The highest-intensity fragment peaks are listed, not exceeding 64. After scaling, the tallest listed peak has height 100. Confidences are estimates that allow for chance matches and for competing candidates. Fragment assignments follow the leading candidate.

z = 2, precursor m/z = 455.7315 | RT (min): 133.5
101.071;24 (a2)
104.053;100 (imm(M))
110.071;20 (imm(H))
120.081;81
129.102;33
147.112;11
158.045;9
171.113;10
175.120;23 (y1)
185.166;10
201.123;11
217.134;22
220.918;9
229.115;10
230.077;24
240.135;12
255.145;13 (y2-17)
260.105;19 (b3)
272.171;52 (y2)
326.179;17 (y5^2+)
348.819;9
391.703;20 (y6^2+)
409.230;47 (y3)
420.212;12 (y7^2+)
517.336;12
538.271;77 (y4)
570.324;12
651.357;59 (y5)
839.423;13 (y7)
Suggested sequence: AGMLEHPR, secure, 99%
Error: -0.7 ppm; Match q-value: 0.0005

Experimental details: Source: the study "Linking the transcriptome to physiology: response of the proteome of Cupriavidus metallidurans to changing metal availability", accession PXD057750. Sample from Cupriavidus metallidurans CH34. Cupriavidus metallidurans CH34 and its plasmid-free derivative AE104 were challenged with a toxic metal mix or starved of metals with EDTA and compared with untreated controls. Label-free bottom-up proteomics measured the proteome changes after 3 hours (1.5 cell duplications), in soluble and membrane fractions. Ultrasonication, ultracentrifugation into soluble and membrane fractions, SP3 digestion with trypsin/Lys-C, C18 cleanup; 180 min nanoLC gradient, Orbitrap Exploris 480 with FAIMS, label-free. Experimental condition: medium: Tris-buffered mineral salt medium with sodium gluconate. enzyme=trypsin. Instrument = Orbitrap Exploris 480; fragmentation = HCD.